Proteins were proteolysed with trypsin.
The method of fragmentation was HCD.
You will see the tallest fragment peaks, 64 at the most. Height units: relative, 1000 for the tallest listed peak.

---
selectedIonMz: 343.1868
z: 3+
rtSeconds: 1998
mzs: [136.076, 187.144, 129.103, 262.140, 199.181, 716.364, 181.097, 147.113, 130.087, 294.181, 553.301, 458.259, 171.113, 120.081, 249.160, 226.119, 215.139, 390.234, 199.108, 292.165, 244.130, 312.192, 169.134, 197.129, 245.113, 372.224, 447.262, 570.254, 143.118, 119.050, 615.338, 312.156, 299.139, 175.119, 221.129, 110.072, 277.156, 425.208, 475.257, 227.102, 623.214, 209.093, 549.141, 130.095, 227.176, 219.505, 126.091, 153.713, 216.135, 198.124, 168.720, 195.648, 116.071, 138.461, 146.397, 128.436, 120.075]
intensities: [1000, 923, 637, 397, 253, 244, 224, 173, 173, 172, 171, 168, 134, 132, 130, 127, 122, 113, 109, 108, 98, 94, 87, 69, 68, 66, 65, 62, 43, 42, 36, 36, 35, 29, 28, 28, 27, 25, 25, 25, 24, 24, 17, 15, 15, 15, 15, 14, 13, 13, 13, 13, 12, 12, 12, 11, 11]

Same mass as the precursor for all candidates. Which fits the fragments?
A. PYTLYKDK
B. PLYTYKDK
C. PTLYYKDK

C, peptide PTLYYKDK. Totals of matched b and y ions: 6 for A, 6 for B and 9 for C.

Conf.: near certain
Peak annotations: 147.113: y(1) | 262.140: y(2) | 390.234: y(3) | 553.301: y(4) | 277.156: y(4)^2 | 716.364: y(5) | 199.108: b(2) | 312.192: b(3) | 475.257: b(4) | 129.103: y(1)-H2O | 130.087: y(1)-NH3 | 244.130: y(2)-H2O | 245.113: y(2)-NH3 | 372.224: y(3)-H2O | 181.097: b(2)-H2O | 294.181: b(3)-H2O | 171.113: a(2) | 447.262: a(4) | 187.144: int TL-CO | 197.129: int TL-H2O | 215.139: int TL | 292.165: int YK | 570.254: int YYKD | 136.076: imm Y